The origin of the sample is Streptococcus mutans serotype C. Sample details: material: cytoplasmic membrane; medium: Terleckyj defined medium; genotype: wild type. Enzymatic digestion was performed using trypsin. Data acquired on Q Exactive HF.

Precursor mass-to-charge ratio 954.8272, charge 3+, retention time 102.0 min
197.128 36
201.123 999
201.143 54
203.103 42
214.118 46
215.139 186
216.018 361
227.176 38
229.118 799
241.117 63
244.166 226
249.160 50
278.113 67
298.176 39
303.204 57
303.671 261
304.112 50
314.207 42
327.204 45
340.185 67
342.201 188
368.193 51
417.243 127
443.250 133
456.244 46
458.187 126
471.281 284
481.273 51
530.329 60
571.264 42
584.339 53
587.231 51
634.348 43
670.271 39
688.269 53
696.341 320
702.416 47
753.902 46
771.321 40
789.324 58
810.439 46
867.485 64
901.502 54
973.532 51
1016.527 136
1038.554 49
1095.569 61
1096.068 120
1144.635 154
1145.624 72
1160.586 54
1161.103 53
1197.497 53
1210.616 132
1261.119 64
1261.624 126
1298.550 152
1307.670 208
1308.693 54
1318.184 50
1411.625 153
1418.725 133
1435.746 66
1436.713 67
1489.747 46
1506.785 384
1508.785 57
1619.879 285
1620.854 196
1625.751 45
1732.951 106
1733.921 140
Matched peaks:
303.204  y3
417.243  y4
530.329  y5
702.416  y7
901.502  y9
1016.527  y10
1144.635  y11
1307.670  y12
1435.746  y13
1506.785  y14
753.902  y14²⁺
1619.879  y15
810.439  y15²⁺
1732.951  y16
973.532  y18²⁺
1095.569  y20²⁺
1210.616  y22²⁺
1261.119  y23²⁺
229.118  b2
342.201  b3
443.250  b4
584.339  y6-NH3
1418.725  y13-NH3
1489.747  y14-NH3
1308.693  y24-H2O²⁺
201.123  a2
314.207  a3
197.128  internal-LT-H2O
203.103  internal-TT
214.118  internal-NV
215.139  internal-LT
227.176  internal-IL
327.204  internal-NVI
456.244  internal-ENVI
458.187  internal-DENV
1096.068  y20²⁺ M+1
1261.624  y23²⁺ M+1
Candidates, best first:
  DILTTEDENVIIAQYKDQATALNGVK (99%)
Modifications: none
Molecular formula: C124H204N32O45
Matched intensity: 61%
Cleavages seen: 17 of 25
From protein: Phosphoribosylaminoimidazole-succinocarboxamide synthase (purC, Q8DWL6)
Protein's organism: Streptococcus mutans
Precursor neutral mass: 2861.460 Da